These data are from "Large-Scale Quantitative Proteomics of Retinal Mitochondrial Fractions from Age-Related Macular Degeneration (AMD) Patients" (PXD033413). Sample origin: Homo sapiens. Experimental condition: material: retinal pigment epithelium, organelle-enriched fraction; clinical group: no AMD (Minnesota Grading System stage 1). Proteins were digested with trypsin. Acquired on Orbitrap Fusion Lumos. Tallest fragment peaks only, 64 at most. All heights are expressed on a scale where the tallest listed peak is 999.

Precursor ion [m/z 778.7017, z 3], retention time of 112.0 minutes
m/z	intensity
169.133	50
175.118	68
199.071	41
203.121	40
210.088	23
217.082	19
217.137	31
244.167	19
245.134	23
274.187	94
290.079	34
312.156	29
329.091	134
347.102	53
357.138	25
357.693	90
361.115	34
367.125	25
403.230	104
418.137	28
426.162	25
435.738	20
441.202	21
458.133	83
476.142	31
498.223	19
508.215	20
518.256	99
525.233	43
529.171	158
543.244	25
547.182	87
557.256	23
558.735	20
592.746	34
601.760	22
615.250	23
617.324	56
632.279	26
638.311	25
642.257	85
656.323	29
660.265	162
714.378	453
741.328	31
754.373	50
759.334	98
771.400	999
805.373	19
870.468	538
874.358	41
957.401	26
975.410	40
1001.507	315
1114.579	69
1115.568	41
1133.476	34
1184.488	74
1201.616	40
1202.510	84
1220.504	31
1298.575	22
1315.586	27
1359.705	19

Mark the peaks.
175.118 y1; 199.071 internal DT-H2O; 217.082 internal DT; 217.137 internal LM-CO; 245.134 internal LM; 274.187 y2; 290.079 internal C[+57.0215]E; 312.156 internal PVD; 329.091 b3-H2O; 347.102 b3; 357.693 y6^2+; 361.115 internal C[+57.0215]EA; 403.230 y3; 418.137 internal GC[+57.0215]EA; 435.738 y8^2+; 458.133 b4-H2O; 476.142 b4; 518.256 y4; 529.171 b5-H2O; 547.182 b5; 617.324 y5; 642.257 b6-H2O; 660.265 b6; 714.378 y6; 741.328 b7-H2O; 754.373 y7-NH3; 759.334 b7; 771.400 y7; 870.468 y8; 874.358 b8; 957.401 b9-H2O; 975.410 b9; 1001.507 y9; 1133.476 b11; 1201.616 y11; 1220.504 b12; 1315.586 b13-H2O; 1359.705 y13

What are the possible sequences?
EGC[+57.0215]EAIVDTGTSLMVGPVDEVR
Probability: 99%

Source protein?
Cathepsin D (CTSD, P07339), residues 288 to 309.

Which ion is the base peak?
mz=771.400; ion=y7; description=the last 7 residues (GPVDEVR), charge 1+

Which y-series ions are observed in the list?
y1, y2, y3, y4, y5, y6, y7, y8, y9, y11 and y13.

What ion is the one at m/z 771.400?
m/z 771.400 is labelled y7, which refers to the last 7 residues (GPVDEVR), charge 1+.